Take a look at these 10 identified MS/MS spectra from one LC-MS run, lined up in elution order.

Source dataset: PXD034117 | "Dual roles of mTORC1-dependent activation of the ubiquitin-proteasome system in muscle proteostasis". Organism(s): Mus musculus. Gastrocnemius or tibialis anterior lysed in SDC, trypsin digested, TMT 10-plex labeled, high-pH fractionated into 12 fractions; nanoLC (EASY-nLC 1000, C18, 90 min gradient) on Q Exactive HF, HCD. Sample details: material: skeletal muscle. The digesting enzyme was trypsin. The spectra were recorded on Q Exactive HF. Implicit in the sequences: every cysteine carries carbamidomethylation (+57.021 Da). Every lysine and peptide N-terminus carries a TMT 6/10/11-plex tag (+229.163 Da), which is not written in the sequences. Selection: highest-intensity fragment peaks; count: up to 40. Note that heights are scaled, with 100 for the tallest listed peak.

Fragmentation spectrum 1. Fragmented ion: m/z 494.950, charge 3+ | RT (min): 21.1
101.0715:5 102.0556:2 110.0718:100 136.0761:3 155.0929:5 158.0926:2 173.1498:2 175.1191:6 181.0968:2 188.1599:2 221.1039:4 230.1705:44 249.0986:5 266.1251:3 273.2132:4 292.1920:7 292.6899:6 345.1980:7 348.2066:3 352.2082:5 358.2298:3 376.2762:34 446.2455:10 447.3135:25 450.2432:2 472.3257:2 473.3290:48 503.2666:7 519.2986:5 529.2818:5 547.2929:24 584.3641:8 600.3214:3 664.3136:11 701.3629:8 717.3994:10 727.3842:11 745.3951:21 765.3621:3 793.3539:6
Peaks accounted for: y1 (376.2762), y2 (473.3290), y7(2+) (519.2986), b1 (345.1980), b2 (446.2455), b3 (547.2929), b5 (745.3951), y3-NH3 (584.3641), b3-H2O (529.2818), b5-H2O (727.3842), a5 (717.3994), int(HQ) (266.1251), Imm-Q (101.0715), Imm-H (110.0718), intact tag (230.1705)
Peptide matches:
  DTTPTHQPK (prob. 0.99)
Matched intensity: 72%
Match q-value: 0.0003
Residues whose order the peaks leave open: P4-T5, H6-Q7

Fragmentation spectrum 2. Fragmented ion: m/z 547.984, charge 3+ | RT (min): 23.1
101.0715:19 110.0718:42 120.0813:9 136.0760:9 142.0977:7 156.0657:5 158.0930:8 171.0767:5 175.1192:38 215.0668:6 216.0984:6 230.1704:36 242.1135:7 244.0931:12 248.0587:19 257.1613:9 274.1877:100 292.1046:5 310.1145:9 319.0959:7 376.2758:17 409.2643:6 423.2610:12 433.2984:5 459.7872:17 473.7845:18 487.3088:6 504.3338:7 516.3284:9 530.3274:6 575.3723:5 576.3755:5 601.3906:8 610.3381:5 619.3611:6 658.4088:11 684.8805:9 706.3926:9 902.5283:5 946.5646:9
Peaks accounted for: y1 (175.1192), y2 (274.1877), b3(2+) (423.2610), b4 (946.5646), b4(2+) (473.7845), b5(2+) (530.3274), b8(2+) (684.8805), y1-NH3 (158.0930), y2-NH3 (257.1613), int(HGD) (310.1145), Imm-H (110.0718), intact tag (230.1704)
Peptide matches:
  KEETIHGDVR (prob. 0.99)
Matched intensity: 56%
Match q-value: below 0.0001
Residues whose order the peaks leave open: K1-E3, H6-D8

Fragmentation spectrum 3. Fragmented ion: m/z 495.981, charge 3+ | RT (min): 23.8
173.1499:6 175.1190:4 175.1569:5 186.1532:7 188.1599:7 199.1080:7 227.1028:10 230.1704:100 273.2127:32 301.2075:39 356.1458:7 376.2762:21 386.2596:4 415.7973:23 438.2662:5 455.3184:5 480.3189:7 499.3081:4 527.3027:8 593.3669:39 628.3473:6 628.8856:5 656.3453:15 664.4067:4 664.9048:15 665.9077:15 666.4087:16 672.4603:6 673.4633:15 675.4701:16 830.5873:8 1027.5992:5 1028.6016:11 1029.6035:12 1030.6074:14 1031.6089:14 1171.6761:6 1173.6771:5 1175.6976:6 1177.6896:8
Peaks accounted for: y1 (376.2762), y3 (830.5873), y3(2+) (415.7973), y4(2+) (480.3189), y6(2+) (593.3669), b1 (301.2075), b3 (527.3027), b4 (656.3453), a1 (273.2127), a3 (499.3081), a4 (628.3473), int(PEE) (356.1458), intact tag (230.1704)
Peptide matches:
  APEEPKK (prob. 0.98)
Matched intensity: 57%
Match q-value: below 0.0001
Residues whose order the peaks leave open: P2-E3, P5-K6

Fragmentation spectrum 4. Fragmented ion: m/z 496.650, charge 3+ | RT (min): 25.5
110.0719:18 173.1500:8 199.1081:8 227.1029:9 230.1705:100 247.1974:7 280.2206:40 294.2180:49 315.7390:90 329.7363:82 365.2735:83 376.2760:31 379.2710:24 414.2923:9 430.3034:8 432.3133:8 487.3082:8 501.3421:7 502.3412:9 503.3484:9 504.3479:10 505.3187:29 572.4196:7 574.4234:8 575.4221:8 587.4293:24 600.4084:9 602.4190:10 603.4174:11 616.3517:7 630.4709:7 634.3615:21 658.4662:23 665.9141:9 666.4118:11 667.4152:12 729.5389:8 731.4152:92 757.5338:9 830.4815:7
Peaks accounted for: y1 (376.2760), y2 (505.3187), y3 (634.3615), y4 (731.4152), y5 (830.4815), b1 (587.4293), b1(2+) (294.2180), b2 (658.4662), b2(2+) (329.7363), b3 (757.5338), b3(2+) (379.2710), y2-H2O (487.3082), y3-H2O (616.3517), a2 (630.4709), a3 (729.5389), int(PE-CO) (199.1081), int(PE) (227.1029), intact tag (230.1705)
Peptide matches:
  KAVPEEK (prob. 0.90)
Matched intensity: 58%
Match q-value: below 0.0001
Residues whose order the peaks leave open: none

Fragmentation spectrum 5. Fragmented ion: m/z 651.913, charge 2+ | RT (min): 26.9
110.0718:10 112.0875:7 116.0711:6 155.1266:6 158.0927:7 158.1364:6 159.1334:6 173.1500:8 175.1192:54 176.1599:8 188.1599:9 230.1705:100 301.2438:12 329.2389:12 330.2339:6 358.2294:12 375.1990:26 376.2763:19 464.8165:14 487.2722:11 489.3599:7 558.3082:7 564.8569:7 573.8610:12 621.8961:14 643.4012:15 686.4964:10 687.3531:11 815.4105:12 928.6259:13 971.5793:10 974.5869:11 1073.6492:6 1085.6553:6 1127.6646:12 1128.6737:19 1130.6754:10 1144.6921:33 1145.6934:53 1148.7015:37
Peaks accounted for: y1 (175.1192), y3 (375.1990), y6 (974.5869), b1 (329.2389), b2 (686.4964), b4 (928.6259), b4(2+) (464.8165), b6(2+) (564.8569), y1-NH3 (158.0927), a1 (301.2438), precursor-NH3(2+) (643.4012), Imm-R-NH3 (112.0875), intact tag (230.1705)
Peptide matches:
  VKLEAER (prob. 0.90)
Matched intensity: 45%
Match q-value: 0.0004
Residues whose order the peaks leave open: L3-E4, A5-E6

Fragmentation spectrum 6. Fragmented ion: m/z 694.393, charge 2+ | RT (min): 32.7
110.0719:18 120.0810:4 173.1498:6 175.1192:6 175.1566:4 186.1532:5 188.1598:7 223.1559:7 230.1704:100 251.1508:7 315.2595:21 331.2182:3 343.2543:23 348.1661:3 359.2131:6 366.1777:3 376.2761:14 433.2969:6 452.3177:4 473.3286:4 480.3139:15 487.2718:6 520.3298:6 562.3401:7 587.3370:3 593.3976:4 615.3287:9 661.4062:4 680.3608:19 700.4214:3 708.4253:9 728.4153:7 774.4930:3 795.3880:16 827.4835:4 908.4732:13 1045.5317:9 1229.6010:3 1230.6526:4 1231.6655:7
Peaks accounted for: y1 (376.2761), y2 (433.2969), y3 (520.3298), y4 (680.3608), y5 (795.3880), y6 (908.4732), y7 (1045.5317), b1 (343.2543), b2 (480.3139), b3 (593.3976), b4 (708.4253), a1 (315.2595), a2 (452.3177), int(HL-CO) (223.1559), int(HL) (251.1508), int(HLD) (366.1777), Imm-H (110.0719), intact tag (230.1704)
Peptide matches:
  IHLDCSGK (prob. 0.99)
Matched intensity: 73%
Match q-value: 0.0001
Residues whose order the peaks leave open: none
Likely also present: EQQLVGEK/2 at m/z 694.91, with b2 (487.2718), y3 (562.3401), b3 (615.3287), y4 (661.4062), b4 (728.4153), y5 (774.4930), b5 (827.4835)

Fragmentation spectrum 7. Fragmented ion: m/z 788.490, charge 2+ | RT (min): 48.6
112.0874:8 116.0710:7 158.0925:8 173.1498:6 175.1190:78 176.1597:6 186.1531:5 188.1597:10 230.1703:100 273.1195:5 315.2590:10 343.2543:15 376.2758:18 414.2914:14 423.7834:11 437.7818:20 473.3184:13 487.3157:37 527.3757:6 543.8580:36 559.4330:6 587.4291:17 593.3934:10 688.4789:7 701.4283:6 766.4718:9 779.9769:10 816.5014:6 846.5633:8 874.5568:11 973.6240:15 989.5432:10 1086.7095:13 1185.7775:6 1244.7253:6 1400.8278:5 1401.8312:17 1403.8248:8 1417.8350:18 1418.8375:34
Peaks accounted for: y1 (175.1190), y8 (989.5432), b1 (587.4291), b2 (688.4789), b3 (874.5568), b4 (973.6240), b4(2+) (487.3157), b5 (1086.7095), b5(2+) (543.8580), b6 (1185.7775), b6(2+) (593.3934), b8(2+) (701.4283), y1-NH3 (158.0925), y2-NH3 (273.1195), a1 (559.4330), a3 (846.5633), precursor-NH3(2+) (779.9769), Imm-R-NH3 (112.0874), intact tag (230.1703)
Peptide matches:
  KTWVLVTDR (prob. 0.99)
Matched intensity: 61%
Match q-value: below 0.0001
Residues whose order the peaks leave open: T7-D8

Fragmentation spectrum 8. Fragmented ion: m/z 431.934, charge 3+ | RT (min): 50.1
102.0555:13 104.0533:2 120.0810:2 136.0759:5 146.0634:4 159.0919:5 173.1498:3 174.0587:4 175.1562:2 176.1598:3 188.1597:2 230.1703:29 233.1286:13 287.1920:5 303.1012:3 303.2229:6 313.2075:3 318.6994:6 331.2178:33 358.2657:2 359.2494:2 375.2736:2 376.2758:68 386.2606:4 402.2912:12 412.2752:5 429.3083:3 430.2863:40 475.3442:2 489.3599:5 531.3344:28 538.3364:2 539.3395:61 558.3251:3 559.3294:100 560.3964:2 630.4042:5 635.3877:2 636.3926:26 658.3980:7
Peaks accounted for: y1 (376.2758), y2 (539.3395), y3 (636.3926), y3(2+) (318.6994), b1 (331.2178), b2 (430.2863), b3 (559.3294), b4 (658.3980), y1-H2O (358.2657), y1-NH3 (359.2494), b2-H2O (412.2752), a1 (303.2229), a2 (402.2912), a3 (531.3344), a4 (630.4042), Imm-E (102.0555), Imm-Y (136.0759), intact tag (230.1703)
Peptide matches:
  TVEVPYK (prob. 0.98)
Matched intensity: 86%
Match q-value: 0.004
Residues whose order the peaks leave open: none

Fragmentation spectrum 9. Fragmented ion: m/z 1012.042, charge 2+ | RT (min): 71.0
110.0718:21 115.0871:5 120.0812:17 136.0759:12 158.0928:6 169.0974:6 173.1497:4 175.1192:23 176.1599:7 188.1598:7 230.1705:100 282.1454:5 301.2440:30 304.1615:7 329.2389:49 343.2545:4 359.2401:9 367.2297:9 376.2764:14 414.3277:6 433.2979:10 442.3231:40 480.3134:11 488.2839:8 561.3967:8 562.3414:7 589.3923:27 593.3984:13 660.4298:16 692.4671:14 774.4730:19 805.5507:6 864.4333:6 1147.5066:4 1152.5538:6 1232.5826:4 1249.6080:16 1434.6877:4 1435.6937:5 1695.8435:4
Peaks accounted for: y1 (175.1192), y3 (359.2401), y4 (488.2839), y10 (1152.5538), y11 (1249.6080), y13 (1434.6877), b1 (329.2389), b2 (442.3231), b3 (589.3923), b4 (660.4298), b5 (774.4730), y1-NH3 (158.0928), y11-NH3 (1232.5826), a1 (301.2440), a2 (414.3277), a3 (561.3967), int(PPS) (282.1454), Imm-F (120.0812), Imm-Y (136.0759), intact tag (230.1705), y13 M+1 (1435.6937)
Peptide matches:
  VLFANPPSSTYEEALR (prob. 0.99)
Matched intensity: 72%
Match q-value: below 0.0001
Residues whose order the peaks leave open: P7-E12, A14-L15

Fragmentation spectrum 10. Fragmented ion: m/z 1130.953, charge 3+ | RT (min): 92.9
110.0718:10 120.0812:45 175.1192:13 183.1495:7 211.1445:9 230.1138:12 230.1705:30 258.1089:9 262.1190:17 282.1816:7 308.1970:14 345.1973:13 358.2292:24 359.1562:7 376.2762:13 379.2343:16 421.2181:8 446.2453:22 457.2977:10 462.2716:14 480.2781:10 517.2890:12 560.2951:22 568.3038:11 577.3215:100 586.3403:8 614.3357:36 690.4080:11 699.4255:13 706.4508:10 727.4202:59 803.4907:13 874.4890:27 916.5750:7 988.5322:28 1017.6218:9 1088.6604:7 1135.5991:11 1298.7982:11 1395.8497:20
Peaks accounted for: y1 (175.1192), y5 (577.3215), y6 (690.4080), y7 (803.4907), y8 (916.5750), y9 (1017.6218), y10 (1088.6604), y12 (1298.7982), y13 (1395.8497), b1 (345.1973), b2 (446.2453), b4 (614.3357), b5 (727.4202), b6 (874.4890), b7 (988.5322), b8 (1135.5991), y5-NH3 (560.2951), a4 (586.3403), a5 (699.4255), int(PL-CO) (183.1495), int(PL) (211.1445), int(TQ) (230.1138), int(QE) (258.1089), int(FN) (262.1190), int(PAL) (282.1816), int(PPL) (308.1970), int(TQE) (359.1562), int(PPLA) (379.2343), Imm-H (110.0718), Imm-F (120.0812), intact tag (230.1705)
Peptide matches:
  DTPALFNFTTQELSSNPPLATILIPPHAR (prob. 0.99)
Matched intensity: 85%
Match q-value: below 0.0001
Residues whose order the peaks leave open: P3-A4, T9-N16, P18-L19, P25-A28